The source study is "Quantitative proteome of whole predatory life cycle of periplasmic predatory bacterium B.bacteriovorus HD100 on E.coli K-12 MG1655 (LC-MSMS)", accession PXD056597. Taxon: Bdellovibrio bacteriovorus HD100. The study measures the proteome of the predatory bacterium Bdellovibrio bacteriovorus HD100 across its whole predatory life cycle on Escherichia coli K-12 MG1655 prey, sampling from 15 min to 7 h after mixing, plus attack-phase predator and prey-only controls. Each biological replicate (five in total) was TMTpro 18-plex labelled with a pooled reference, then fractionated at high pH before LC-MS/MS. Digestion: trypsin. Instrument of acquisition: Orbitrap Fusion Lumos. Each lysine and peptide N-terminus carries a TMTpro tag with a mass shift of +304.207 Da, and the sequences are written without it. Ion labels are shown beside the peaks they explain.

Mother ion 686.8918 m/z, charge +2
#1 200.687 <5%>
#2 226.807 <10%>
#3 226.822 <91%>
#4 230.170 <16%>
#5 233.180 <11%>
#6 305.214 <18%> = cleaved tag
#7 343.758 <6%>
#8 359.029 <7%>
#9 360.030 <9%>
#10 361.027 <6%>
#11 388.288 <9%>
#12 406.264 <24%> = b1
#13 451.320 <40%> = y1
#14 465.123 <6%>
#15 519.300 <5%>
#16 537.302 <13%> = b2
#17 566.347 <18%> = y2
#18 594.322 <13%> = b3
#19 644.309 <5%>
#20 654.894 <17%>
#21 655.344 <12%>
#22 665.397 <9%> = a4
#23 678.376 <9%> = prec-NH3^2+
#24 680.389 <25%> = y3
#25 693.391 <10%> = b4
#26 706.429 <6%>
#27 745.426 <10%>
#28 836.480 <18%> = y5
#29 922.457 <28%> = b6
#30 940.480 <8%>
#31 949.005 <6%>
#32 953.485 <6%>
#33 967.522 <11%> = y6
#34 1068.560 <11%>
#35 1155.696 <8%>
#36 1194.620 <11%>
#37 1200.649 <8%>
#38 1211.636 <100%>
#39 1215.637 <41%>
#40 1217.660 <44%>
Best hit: TMGVNDK
How sure: almost certain
Other contenders: none in contention
Chemical formula: C46[13C]14H103N11[15N]4O18S
Monoisotopic mass: 1371.7677 Da
Explained intensity: 33%
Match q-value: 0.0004
From protein: PilZ domain-containing protein (Bd2880, Q6MJA1)
Position in protein: 45-51
Taxon: Bdellovibrio bacteriovorus
Measured neutral mass: 1371.769 Da